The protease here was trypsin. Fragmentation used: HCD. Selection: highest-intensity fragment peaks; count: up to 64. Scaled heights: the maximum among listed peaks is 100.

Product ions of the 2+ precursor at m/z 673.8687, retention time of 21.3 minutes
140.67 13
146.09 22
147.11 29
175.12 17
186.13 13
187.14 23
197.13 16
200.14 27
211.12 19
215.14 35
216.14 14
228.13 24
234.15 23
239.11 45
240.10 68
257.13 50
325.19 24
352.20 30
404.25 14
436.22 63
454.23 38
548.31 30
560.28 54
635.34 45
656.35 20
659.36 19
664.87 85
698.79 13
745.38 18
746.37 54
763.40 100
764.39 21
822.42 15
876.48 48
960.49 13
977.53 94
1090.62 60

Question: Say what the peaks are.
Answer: {"147.11": "y1 +K", "234.15": "y2 +S", "404.25": "y4 +GL", "548.31": "y6 +SG", "635.34": "y7 +S", "763.40": "y8 +Q", "876.48": "y9 +I", "977.53": "y10 +T", "1090.62": "y11 +I", "257.13": "b2 +QQ", "216.14": "y2-H2O", "745.38": "y8-H2O", "746.37": "y8-NH3", "239.11": "b2-H2O", "240.10": "b2-NH3", "352.20": "b3-H2O", "454.23": "b4-NH3", "664.87": "precursor-H2O^2+", "187.14": "int. IT-CO", "197.13": "int. IT-H2O", "215.14": "int. IT", "228.13": "int. GGL"}

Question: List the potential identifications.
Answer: QQITIQSSGGLSK
Certainty: high
Next best: nothing close

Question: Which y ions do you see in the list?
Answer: y1, y2, y4, y6, y7, y8, y9, y10 and y11.

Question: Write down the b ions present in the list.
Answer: b2.